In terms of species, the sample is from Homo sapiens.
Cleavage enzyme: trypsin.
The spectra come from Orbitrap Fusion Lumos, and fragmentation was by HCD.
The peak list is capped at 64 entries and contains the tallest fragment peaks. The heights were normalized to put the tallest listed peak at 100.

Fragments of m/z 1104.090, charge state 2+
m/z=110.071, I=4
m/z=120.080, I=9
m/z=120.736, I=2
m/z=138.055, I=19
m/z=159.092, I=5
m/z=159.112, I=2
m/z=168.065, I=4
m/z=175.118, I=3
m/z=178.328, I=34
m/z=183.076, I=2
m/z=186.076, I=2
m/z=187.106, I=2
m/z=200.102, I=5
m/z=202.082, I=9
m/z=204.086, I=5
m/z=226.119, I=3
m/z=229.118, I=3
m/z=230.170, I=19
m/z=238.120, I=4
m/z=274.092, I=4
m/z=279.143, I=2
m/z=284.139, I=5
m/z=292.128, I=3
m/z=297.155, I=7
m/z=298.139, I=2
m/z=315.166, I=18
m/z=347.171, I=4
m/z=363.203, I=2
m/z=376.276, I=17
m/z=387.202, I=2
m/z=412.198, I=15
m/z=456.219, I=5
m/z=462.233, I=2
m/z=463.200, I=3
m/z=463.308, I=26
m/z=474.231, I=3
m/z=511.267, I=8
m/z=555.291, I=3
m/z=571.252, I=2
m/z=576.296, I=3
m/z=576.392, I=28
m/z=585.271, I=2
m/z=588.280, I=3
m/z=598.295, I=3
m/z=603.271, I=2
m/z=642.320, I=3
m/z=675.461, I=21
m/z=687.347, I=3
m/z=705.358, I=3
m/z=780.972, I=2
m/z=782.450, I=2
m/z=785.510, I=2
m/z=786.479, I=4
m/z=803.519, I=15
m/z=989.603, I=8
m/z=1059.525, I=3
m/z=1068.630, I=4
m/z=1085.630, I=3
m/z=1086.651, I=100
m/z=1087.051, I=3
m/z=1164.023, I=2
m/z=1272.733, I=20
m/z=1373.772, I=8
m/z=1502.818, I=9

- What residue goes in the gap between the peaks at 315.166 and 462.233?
  A gap of 147.067 fits phenylalanine (F), residue mass 147.068.

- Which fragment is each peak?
  376.276 = y1 +K[TMT6plex], 463.308 = y2 +S, 576.392 = y3 +L, 675.461 = y4 +V, 803.519 = y5 +Q, 989.603 = y6 +W, 1086.651 = y7 +P, 1272.733 = y8 +W, 1373.772 = y9 +T, 1502.818 = y10 +E, 202.082 = b2 +NS, 315.166 = b3 +L, 462.233 = b4 +F, 705.358 = b7 +GSV, 785.510 = y5-18, 297.155 = b3-18, 298.139 = b3-17, 588.280 = b6-18, 687.347 = b7-18, 159.112 = int(SV-28), 187.106 = int(SV), 229.118 = int(VE), 284.139 = int(WP), 292.128 = int(FGS), 412.198 = int(PWQ), 511.267 = int(PWQV), 120.080 = imm(F), 159.092 = imm(W), 230.170 = tag ion

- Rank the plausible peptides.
  1) NSLFGSVETWPWQVLSK[TMT6plex] (99%)